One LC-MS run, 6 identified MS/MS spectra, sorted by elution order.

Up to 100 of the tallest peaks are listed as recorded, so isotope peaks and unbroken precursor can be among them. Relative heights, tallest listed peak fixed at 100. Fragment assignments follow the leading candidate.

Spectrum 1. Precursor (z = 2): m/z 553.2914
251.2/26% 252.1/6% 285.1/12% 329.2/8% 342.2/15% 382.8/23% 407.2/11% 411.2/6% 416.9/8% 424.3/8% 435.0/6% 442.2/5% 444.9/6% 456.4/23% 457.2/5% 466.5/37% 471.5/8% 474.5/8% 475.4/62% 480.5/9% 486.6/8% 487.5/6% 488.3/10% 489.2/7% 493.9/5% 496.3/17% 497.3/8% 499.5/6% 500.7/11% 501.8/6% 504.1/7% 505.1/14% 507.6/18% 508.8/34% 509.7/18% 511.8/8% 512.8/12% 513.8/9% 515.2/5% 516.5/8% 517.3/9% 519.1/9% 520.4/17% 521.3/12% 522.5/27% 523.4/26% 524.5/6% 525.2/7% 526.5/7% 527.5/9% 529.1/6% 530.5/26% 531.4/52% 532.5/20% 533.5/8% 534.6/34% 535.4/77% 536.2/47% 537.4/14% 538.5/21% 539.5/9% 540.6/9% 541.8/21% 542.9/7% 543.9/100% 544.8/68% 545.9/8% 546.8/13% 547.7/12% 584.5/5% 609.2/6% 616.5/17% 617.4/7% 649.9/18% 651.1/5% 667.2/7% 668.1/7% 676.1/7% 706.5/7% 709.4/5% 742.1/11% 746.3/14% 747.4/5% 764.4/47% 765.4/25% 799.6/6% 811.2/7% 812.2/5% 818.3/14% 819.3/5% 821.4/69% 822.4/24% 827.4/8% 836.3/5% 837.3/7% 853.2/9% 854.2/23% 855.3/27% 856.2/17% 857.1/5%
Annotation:
522.5,y4
609.2,y5
706.5,y6
821.4,y7
285.1,b2
818.3,b7
466.5,b8 2+
543.9,p-H2O 2+
819.3,b7 isotope
822.4,y7 isotope
Proposed sequence: QRDPSSFLR [0.99]
Explained intensity: 19% | Cleavages seen: 6 of 8 | Species: Mus musculus

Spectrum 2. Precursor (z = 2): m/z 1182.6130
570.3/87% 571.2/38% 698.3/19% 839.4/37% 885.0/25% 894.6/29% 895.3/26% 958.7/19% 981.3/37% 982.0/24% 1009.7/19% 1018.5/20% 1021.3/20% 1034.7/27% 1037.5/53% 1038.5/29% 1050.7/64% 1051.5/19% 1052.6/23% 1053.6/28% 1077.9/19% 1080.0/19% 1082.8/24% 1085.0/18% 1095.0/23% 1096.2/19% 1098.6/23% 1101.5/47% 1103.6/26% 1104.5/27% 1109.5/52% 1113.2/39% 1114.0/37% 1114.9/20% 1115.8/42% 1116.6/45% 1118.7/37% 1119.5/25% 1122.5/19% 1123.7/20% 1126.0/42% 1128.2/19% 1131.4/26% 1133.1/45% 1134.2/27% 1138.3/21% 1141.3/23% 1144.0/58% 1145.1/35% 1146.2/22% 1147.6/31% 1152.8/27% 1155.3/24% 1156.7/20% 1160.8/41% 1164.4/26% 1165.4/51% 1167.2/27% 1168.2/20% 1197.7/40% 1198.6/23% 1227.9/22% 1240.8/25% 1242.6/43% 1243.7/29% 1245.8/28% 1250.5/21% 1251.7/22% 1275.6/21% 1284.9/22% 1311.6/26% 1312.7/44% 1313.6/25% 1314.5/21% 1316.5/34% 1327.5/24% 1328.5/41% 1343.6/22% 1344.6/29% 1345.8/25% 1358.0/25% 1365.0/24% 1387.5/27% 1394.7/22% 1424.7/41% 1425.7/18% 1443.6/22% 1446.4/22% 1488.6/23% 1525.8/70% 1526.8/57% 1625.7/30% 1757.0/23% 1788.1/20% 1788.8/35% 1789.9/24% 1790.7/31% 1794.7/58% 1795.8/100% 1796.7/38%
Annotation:
570.3,y5
698.3,y6
1037.5,y9
1197.7,y10
1311.6,y11
1424.7,y12
1525.8,y13
1118.7,y19 2+
839.4,b7
1053.6,b9
1327.5,b11
1794.7,b15
571.2,y5 isotope
1038.5,y9 isotope
1198.6,y10 isotope
1425.7,y12 isotope
1526.8,y13 isotope
Proposed sequence: KFTTMMVTLNC(+57.02)PELQPPTKK [0.90]
Explained intensity: 22% | Cleavages seen: 8 of 19 | Species: Mus musculus

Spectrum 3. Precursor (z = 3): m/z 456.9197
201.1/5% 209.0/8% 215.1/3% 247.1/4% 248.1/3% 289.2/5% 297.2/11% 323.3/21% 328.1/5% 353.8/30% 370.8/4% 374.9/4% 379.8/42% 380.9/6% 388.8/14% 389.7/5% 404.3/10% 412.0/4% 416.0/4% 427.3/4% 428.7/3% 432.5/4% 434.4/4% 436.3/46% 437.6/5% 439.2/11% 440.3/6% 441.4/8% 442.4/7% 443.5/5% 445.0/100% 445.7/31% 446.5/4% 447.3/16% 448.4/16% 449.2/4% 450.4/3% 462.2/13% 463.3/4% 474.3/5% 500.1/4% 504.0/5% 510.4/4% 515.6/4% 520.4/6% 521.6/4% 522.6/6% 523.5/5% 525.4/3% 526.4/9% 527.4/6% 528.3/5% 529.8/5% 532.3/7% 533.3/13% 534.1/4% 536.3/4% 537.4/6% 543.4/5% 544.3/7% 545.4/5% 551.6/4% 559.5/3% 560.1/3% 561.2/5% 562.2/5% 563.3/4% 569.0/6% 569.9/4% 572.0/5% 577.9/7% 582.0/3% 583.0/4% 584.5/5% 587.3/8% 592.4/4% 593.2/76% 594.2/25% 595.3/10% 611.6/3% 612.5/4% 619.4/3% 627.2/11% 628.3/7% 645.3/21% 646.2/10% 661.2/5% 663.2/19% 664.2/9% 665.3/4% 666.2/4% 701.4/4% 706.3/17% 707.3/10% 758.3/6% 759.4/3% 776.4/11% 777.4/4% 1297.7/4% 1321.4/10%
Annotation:
462.2,y4
593.2,y5
297.2,y5 2+
706.3,y6
353.8,y6 2+
404.3,y7 2+
577.9,y10 2+
215.1,b2
663.2,b6
776.4,b7
388.8,b7 2+
561.2,b10 2+
645.3,b6-H2O
323.3,b6-H2O 2+
758.3,b7-H2O
379.8,b7-H2O 2+
445.7,b8-H2O 2+ or y8-H2O 2+
463.3,y4 isotope
594.2,y5 isotope
646.2,b6-H2O isotope
664.2,b6 isotope
707.3,y6 isotope
759.4,b7-H2O isotope
777.4,b7 isotope
Proposed sequence: LTVFTTLMDVTK [0.99]
Explained intensity: 42% | Cleavages seen: 6 of 11 | Species: Mus musculus

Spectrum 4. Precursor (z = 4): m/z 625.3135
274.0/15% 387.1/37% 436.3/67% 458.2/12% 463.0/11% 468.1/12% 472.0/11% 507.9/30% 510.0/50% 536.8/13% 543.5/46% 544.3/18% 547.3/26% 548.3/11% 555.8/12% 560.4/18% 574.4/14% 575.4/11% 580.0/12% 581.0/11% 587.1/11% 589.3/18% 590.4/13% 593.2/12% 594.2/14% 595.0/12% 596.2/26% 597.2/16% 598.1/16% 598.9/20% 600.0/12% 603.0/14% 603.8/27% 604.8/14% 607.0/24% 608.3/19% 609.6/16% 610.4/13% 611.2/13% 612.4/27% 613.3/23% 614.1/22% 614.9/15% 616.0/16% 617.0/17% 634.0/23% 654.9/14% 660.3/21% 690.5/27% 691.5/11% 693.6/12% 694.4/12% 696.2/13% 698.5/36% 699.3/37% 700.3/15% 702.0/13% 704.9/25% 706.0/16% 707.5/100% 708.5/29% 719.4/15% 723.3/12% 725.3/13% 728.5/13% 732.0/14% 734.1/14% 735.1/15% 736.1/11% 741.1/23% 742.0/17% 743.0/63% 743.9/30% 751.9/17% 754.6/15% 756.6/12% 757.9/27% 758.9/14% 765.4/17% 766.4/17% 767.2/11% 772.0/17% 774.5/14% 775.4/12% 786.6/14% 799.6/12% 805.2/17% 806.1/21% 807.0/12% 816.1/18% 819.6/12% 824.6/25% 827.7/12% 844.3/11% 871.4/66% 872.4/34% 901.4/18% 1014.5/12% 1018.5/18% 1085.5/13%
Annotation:
547.3,y5
660.3,y6
774.5,y7
871.4,y8
436.3,y8 2+
1018.5,y9
510.0,y9 2+
707.5,y12 2+
743.0,y13 2+
799.6,y14 2+
274.0,b3
387.1,b4
844.3,b9
901.4,b10
1014.5,b11
507.9,b11 2+
1085.5,b12
543.5,b12 2+
617.0,b13 2+
690.5,b14 2+
741.1,b15 2+
548.3,y5 isotope
872.4,y8 isotope
Proposed sequence: AMALPSSGEGLAFFTFPNIDSPTK [0.99]
Explained intensity: 37% | Cleavages seen: 13 of 23 | Species: Mus musculus

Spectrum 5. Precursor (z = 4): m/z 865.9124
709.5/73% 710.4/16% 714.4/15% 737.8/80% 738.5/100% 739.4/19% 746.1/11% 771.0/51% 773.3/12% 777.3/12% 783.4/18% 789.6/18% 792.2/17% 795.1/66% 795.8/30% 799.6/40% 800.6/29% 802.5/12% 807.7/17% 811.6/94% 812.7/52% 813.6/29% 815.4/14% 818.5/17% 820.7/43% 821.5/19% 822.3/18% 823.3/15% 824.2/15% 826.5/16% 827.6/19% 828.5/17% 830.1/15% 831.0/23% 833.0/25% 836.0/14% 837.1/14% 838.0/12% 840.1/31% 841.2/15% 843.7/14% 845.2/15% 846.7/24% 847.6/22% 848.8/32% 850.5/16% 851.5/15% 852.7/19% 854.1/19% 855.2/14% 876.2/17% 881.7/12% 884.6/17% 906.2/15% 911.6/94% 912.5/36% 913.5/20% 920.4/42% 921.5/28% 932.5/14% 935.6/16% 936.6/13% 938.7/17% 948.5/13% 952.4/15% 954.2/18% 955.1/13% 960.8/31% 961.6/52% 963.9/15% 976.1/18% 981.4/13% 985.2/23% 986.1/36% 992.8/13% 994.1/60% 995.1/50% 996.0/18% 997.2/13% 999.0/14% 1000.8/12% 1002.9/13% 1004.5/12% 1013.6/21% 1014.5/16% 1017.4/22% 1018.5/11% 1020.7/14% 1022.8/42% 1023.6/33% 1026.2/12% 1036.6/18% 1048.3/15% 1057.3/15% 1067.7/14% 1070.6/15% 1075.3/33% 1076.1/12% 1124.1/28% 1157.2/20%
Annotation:
911.6,y16 2+
960.8,y17 2+
1075.3,y19 2+
771.0,b13 2+
920.4,b16 2+
994.1,b17 2+
1022.8,b18 2+
820.7,y21 3+ or b14 2+
Proposed sequence: NMAKDVQNTFYDIVAEFGPMEHTQAVDYVK [0.99]
Explained intensity: 16% | Cleavages seen: 6 of 29 | Species: Mus musculus

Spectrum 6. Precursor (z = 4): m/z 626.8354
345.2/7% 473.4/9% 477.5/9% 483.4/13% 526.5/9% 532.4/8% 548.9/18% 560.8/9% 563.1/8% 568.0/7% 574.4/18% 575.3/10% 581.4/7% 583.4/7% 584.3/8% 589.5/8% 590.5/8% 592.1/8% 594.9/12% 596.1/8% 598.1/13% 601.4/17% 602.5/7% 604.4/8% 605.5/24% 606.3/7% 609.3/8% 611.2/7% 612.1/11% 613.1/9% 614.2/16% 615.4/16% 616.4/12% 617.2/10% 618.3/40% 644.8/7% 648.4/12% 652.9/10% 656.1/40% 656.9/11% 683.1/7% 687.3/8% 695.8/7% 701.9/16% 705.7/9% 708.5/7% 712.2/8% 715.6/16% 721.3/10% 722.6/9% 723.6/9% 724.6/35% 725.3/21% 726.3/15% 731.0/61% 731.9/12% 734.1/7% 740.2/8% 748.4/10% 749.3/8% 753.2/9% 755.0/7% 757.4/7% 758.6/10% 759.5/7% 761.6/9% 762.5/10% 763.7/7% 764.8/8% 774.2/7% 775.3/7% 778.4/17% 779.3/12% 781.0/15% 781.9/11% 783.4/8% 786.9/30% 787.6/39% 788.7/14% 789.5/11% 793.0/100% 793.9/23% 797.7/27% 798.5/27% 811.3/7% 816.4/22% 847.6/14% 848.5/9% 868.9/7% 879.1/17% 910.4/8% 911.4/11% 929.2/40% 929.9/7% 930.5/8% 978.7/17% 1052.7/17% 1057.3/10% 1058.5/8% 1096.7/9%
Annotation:
345.2,y3
473.4,y4
601.4,y5
748.4,y6
911.4,y7
1096.7,y9
605.5,y10 2+
656.1,y11 2+
724.6,y12 2+
847.6,y14 2+
929.2,y15 2+
978.7,y16 2+
731.0,y18 3+
793.0,y19 3+
811.3,b6
910.4,b7
879.1,b14 2+
583.4,y5-H2O
584.3,y5-NH3
648.4,b5 or b10 2+
602.5,y5 isotope
Proposed sequence: KWSFVYVFHTLGQYFQKLGR [0.99]
Explained intensity: 33% | Cleavages seen: 15 of 19 | Species: Mus musculus

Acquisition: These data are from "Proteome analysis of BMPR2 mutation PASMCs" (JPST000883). The sample material stems from Mus musculus. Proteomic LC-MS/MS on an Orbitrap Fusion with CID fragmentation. Sample details: material: pulmonary artery smooth muscle cells; genotype: BMPR2 mutant, PERK conditional knockout; treatment: hypoxia. Proteolysis: trypsin. The peptides were measured on Orbitrap Fusion ETD. Low-resolution MS/MS; allow 0.5 m/z on fragment masses.